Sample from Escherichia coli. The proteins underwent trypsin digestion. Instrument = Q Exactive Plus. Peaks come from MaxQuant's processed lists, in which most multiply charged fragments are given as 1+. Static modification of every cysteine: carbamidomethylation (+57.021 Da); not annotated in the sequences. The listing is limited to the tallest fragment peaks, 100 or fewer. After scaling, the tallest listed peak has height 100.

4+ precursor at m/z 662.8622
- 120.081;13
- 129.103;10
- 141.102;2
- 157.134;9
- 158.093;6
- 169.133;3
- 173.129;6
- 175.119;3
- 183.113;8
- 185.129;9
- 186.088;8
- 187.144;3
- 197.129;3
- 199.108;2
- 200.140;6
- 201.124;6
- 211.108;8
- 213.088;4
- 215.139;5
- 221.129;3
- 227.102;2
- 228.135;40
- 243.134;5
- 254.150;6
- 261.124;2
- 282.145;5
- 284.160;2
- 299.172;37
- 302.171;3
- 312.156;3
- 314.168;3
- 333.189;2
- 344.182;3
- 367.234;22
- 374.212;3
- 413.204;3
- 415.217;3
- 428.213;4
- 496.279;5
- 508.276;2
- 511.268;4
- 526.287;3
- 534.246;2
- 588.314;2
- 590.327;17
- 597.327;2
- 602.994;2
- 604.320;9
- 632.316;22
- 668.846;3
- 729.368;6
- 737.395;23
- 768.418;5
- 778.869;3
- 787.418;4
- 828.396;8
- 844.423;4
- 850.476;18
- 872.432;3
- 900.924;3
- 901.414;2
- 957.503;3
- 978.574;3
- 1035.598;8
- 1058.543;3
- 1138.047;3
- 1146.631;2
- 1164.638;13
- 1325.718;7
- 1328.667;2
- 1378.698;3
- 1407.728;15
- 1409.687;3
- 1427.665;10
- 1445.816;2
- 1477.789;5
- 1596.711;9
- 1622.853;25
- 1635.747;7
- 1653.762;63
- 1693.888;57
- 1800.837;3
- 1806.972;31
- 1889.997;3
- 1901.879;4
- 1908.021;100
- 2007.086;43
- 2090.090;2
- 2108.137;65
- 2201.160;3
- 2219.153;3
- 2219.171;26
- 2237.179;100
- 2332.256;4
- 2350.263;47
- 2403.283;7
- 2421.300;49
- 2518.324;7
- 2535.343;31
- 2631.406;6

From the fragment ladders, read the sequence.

Charge 4+ and m/z 662.8622 put the neutral mass of the precursor at 2647.420 Da.

y series, read from the C-terminus, beginning at water plus a proton (19.018):
y1 175.119: +156.101 = R
y3 333.189: +158.070 = a gap that could be A + S, or G + T
y(n) 590.327: +257.138 = a gap that could be E + K, or R + T
y(n) 737.395: +147.068 = F
y(n) 850.476: +113.081 = L/I
y(n) 978.574: +128.098 = K
y(n) 1035.598: +57.024 = G
y(n) 1164.638: +129.040 = E
y(n) 1407.728: +243.090 = a gap that could be D + Q, or E + N, or G + W
y(n) 1622.853: +215.125 = a gap that could be K + S
y(n) 1693.888: +71.035 = A
y(n) 1806.972: +113.084 = L/I
y(n) 1908.021: +101.049 = T
y(n) 2007.086: +99.065 = V
y(n) 2108.137: +101.051 = T
y(n) 2237.179: +129.042 = E
y(n) 2350.263: +113.084 = L/I
y(n) 2421.300: +71.037 = A
y(n) 2535.343: +114.043 = N
From the last y ion to the intact peptide (MH+): 113.08 = L/I

Take a proton (1.007) as the start and read the b series from the N-terminus:
b2 228.135: +227.128 = a gap that could be A + R, or L/I + N, or Q + V
b3 299.172: +71.037 = A

From these steps alone: LNALETVTLA[215.125][243.090]EGKLF[257.138][158.070]R. L stands for leucine or isoleucine, which have the same mass.

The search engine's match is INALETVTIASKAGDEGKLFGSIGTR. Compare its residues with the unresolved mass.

215.125 = SK (calculated 215.127)
243.090 = AGD (calculated 243.086)
257.138 = GSI (calculated 257.138)
158.070 = GT (calculated 158.069)
Total: 2647.418 Da calculated, 2647.420 Da from the precursor.

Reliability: 99%
Identified fragments: 1908.021 (y19) | 2237.179 (y22) | 2108.137 (y21) | 1693.888 (y17) | 2421.300 (y24) | 2350.263 (y23) | 2007.086 (y20) | 228.135 (b2) | 299.172 (b3) | 2535.343 (y25) | 1806.972 (y18) | 2219.171 (y22-H2O) | 1622.853 (y16) | 737.395 (y7) | 850.476 (y8) | 590.327 (y6) | 1407.728 (y14) | 120.081 (Imm-F) | 1164.638 (y11) | 185.129 (internal AL) | 157.134 (internal AL-CO) | 183.113 (internal TV-H2O) | 211.108 (b2-NH3) | 1035.598 (y10) | 186.088 (internal NA) | 2518.324 (y25-NH3) | 2403.283 (y24-H2O) | 173.129 (internal TV-CO) | 201.124 (internal TV) | 200.140 (a2) | 158.093 (y1-NH3) | 243.134 (internal LE) | 768.418 (y15++) | 282.145 (b3-NH3) | 215.139 (internal TI) | 2332.256 (y23-H2O) | 428.213 (internal NALE) | 175.119 (y1) | 668.846 (y13++) | 1889.997 (y19-H2O) | 302.171 (internal TVT) | 415.217 (internal ALET) | 197.129 (internal TI-H2O) | 344.182 (internal LET) | 187.144 (internal TI-CO) | 978.574 (y9) | 284.160 (internal TVT-H2O) | 602.994 (y18+++) | 1146.631 (y11-H2O) | 333.189 (y3)